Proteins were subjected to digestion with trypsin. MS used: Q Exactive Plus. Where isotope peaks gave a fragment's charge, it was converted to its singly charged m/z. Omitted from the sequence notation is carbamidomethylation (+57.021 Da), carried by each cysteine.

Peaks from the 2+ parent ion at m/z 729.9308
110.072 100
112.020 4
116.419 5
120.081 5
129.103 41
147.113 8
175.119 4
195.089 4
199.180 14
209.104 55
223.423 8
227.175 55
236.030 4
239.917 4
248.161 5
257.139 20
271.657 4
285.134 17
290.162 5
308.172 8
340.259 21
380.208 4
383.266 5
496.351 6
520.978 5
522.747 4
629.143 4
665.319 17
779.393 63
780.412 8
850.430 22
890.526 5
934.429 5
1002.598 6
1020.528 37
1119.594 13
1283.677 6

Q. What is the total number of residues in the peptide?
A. Length: 15 residues.

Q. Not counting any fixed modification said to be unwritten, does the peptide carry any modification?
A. No modifications to list.

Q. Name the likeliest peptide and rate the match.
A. LLIVGLAPAAHGGNR (0.99)

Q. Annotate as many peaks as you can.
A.
175.119 → y1
779.393 → y8
850.430 → y9
1020.528 → y11
1119.594 → y12
227.175 → b2
340.259 → b3
496.351 → b5
665.319 → y7-NH3
199.180 → a2
195.089 → int. HG
209.104 → int. AH
383.266 → int. LIVG
110.072 → imm H